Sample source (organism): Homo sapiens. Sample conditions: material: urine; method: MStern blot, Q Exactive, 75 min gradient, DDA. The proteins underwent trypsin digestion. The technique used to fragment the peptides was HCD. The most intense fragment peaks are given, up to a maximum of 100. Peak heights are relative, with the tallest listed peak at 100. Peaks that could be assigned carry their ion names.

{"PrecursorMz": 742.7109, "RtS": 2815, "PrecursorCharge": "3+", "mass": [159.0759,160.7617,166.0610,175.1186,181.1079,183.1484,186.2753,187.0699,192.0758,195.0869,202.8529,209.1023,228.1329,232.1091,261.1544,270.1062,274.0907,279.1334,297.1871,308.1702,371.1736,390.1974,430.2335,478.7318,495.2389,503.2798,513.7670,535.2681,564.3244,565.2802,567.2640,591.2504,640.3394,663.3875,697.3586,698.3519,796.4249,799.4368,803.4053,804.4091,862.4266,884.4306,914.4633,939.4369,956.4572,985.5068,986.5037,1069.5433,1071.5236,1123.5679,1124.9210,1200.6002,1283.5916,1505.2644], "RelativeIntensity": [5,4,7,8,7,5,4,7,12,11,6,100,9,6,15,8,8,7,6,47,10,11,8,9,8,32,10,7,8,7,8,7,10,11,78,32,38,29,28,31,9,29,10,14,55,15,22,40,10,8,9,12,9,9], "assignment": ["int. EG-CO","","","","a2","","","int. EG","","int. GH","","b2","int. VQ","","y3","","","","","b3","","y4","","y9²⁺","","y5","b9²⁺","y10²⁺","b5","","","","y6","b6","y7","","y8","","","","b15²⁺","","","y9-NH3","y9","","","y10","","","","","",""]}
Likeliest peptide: AHVQKVTDFMLC(cam)VGHLEGGK - 99%
Modified residues: carbamidomethylation on C12 | Molecular formula: C97H156N28O28S2 | Monoisotopic mass: 2225.1085 Da | Mass error: +1.1 ppm | Explained intensity: 58% | Cleavages seen: 13 of 19 | Taxon: Homo sapiens